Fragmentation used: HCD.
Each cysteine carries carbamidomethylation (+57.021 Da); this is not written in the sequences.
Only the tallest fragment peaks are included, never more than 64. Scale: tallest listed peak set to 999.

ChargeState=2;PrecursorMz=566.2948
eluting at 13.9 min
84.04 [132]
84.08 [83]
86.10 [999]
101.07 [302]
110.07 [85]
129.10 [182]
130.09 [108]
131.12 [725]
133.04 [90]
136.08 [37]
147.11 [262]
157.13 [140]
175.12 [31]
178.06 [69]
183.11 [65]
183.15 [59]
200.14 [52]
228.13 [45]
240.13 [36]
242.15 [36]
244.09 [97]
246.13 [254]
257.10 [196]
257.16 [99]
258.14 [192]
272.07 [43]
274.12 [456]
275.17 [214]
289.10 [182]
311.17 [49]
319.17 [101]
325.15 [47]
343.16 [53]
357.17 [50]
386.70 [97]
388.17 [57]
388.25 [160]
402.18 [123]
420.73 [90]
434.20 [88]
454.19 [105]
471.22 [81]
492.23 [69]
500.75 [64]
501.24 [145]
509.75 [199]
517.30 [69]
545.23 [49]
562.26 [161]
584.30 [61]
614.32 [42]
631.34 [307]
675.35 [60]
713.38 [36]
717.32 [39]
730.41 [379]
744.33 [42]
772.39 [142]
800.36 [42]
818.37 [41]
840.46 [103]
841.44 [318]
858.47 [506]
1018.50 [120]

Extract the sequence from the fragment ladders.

Precursor m/z = 566.2948, charge = 2+, neutral mass = 1130.575 Da.

y ladder from the C-terminus, baseline water + proton = 19.018:
y1 147.11: +128.09 = K
y2 275.17: +128.06 = Q
y3 388.25: +113.08 = L/I
y4 517.30: +129.05 = E
y5 631.34: +114.04 = N
y6 730.41: +99.07 = V
y7 858.47: +128.06 = Q
y8 1018.50: +160.03 = C(+57.02)
Subtract the last y ion from the whole peptide (MH+): 113.08 = L/I

b ladder from the N-terminus, baseline proton = 1.007:
b2 274.12: +273.11 = a gap consistent with C(+57.02) + L/I, or S + W
b3 402.18: +128.06 = Q
b4 501.24: +99.06 = V
b6 744.33: +243.09 = a gap consistent with D + Q, or E + N, or G + W
From the final b ion to the full peptide (MH+, water subtracted): 369.24 = an open gap

The peptide in the match is LCQVNEIQK, at 1130.575 Da by calculation. The ladders do not distinguish L from I.

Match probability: 0.99
Peaks accounted for: 86.10 = imm. L/I, 858.47 = y7+, 274.12 = b2+, 730.41 = y6+, 841.44 = y7-NH3+, 631.34 = y5+, 101.07 = imm. Q, 147.11 = y1+, 246.13 = a2+, 275.17 = y2+, 509.75 = y8++, 258.14 = y2-NH3+, 289.10 = internal-CQ, 129.10 = y1-H2O+, 388.25 = y3+, 501.24 = b4+, 84.04 = imm. E-H2O, 402.18 = b3+, 1018.50 = y8+, 130.09 = y1-NH3+, 840.46 = y7-H2O+, 257.16 = y2-H2O+, 244.09 = internal-NE, 133.04 = imm. C(cam), 420.73 = y7-H2O++, 84.08 = imm. K-NH3, 471.22 = internal-QVNE, 517.30 = y4+, 500.75 = y8-H2O++, 388.17 = internal-CQV, 343.16 = internal-VNE, 200.14 = internal-QV-CO, 357.17 = internal-NEI, 325.15 = internal-VNE-H2O, 228.13 = internal-QV, 744.33 = b6+, 614.32 = y5-NH3+, 713.38 = y6-NH3+, 242.15 = internal-IQ